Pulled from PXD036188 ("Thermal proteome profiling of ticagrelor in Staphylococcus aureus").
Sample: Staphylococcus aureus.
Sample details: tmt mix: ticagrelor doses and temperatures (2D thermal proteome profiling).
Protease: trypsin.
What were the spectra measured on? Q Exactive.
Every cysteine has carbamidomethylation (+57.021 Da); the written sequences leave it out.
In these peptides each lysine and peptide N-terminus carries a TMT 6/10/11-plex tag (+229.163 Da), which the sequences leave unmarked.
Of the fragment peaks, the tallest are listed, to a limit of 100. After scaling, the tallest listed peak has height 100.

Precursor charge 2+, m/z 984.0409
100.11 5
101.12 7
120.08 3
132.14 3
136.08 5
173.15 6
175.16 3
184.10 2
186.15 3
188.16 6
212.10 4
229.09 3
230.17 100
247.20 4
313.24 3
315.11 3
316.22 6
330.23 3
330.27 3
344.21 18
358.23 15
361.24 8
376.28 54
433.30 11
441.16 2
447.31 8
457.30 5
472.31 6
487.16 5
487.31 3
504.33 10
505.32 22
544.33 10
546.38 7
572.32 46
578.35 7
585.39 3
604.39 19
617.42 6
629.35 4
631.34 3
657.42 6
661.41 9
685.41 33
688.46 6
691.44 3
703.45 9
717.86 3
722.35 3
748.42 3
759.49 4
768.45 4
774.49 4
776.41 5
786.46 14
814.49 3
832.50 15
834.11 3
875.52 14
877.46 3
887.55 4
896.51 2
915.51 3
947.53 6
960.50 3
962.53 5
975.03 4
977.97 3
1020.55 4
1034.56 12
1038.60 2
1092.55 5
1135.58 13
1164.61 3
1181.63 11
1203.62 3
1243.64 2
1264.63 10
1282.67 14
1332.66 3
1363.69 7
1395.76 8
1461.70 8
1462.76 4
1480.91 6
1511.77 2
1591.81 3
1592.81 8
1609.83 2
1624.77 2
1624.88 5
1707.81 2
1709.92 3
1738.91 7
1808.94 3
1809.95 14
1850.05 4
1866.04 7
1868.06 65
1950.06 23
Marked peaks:
- y1 +K, 376.28
- y2 +A, 447.31
- y3 +M, 578.35
- y4 +L, 691.44
- y6 +PS, 875.52
- y11, 1395.76
- y13 +VD, 1609.83
- b1 +Q, 358.23
- b2 +V, 457.30
- b3 +D, 572.32
- b4 +G, 629.35
- b5 +F, 776.41
- b6 +T, 877.46
- b8 +TN, 1092.55
- b13, 1591.81
- y13-NH3, 1592.81
- b7-H2O, 960.50
- a1, 330.23
- a3, 544.33
- a5, 748.42
- precursor-H2O++, 975.03
- Imm-F, 120.08
- whole tag, 230.17
Putative peptide: QVDGFTTNPSLMAK [near certain]
Mods: only the fixed ones | Chemical formula: C81[13C]8H145N19[15N]2O26S | Calculated mass: 1966.0599 Da | Error: +3.7 ppm | Cleavages seen: 11 of 13 | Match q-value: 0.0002 | Order taken from the database: T7-N8, P9-S10